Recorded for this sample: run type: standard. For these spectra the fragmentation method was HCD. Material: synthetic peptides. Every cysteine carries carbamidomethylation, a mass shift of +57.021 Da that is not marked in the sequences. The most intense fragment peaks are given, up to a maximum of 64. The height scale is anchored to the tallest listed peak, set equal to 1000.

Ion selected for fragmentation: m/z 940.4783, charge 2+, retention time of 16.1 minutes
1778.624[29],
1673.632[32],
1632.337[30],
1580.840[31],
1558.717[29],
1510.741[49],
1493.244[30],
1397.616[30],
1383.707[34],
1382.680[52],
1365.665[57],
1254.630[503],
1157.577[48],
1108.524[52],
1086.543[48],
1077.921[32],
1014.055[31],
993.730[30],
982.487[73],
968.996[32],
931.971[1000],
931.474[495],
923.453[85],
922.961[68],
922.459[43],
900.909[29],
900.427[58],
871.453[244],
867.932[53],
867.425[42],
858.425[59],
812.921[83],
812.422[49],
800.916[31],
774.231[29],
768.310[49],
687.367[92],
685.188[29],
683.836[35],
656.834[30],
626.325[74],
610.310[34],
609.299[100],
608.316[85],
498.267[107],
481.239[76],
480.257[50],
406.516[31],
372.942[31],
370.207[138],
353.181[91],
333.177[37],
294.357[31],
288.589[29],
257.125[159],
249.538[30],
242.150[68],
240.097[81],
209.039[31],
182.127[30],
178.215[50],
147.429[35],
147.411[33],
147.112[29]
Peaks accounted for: 147.112 = y1, 333.177 = y3, 687.367 = y6, 871.453 = y8, 1086.543 = y10, 1157.577 = y11, 1254.630 = y12, 1382.680 = y13, 1510.741 = y14, 812.422 = y15++, 257.125 = b2, 370.207 = b3, 498.267 = b4, 626.325 = b5, 867.425 = b16++, 982.487 = y9-NH3, 1365.665 = y13-NH3, 867.932 = y16-NH3++, 240.097 = b2-NH3, 353.181 = b3-NH3, 480.257 = b4-H2O, 481.239 = b4-NH3, 608.316 = b5-H2O, 609.299 = b5-NH3, 800.916 = b15-H2O++, 858.425 = b16-H2O++, 931.474 = precursor-H2O++, 931.971 = precursor-NH3++, 242.150 = QL internal, 812.921 = y15++ 13C
ID: QQLQQPASQPSPKEADK
Confidence: very strong, 99%
Could also be: nothing close
Modifications: none | Formula: C79H130N24O29 | Monoisotopic mass: 1878.9436 Da | Mass error: -0.8 ppm | Explained intensity: 77% | Backbone bonds with an ion: 10 of 16 | Measured neutral mass: 1878.942 Da | Order not shown by the fragments: S8-Q9, P10-S11, P12-E14, A15-D16